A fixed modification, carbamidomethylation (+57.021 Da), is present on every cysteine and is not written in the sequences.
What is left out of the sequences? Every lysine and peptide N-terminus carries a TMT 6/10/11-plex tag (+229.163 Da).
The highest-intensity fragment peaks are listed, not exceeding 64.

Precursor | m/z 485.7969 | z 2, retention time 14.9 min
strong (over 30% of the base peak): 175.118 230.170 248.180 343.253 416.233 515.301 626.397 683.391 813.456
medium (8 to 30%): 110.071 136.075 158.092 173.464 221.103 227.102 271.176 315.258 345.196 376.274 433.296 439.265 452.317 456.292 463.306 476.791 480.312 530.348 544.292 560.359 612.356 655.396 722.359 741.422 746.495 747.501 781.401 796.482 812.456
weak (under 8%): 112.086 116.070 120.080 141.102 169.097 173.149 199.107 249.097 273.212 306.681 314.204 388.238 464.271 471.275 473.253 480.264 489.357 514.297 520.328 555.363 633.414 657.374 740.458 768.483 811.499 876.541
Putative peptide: DAVPALR
Match probability: 0.99
Molecular formula: C40[13C]4H76N11[15N]O12 | Monoisotopic mass: 969.5810 Da | Share of listed intensity explained: 51% | Bond coverage: 6 of 6 | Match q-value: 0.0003 | Taxon: Chaetomium thermophilum | Precursor neutral mass: 969.579 Da
Assigned peaks:
112.086 → immonium R-NH3
141.102 → int(PA-CO)
158.092 → y1-NH3+
169.097 → int(PA)
175.118 → y1+
230.170 → cleaved tag
271.176 → y2-NH3+
345.196 → b1+
388.238 → a2+
416.233 → b2+
439.265 → y4-NH3+
456.292 → y4+
476.791 → parent-H2O++
515.301 → b3+
555.363 → y5+
612.356 → b4+
626.397 → y6+
655.396 → a5+
683.391 → b5+
768.483 → a6+
796.482 → b6+

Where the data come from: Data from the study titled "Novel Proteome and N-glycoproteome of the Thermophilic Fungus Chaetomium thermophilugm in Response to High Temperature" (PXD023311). This one is from Thermochaetoides thermophila. Sample details: strain: CGMCC 3.17990; material: mycelium; medium: CCM medium; time: 3 days growth; temperature: 30, 50 and 55 °C mixed in one TMT set; fraction: 1. Proteins were subjected to digestion with trypsin. Spectra were acquired by HCD fragmentation; the instrument was Q Exactive Plus.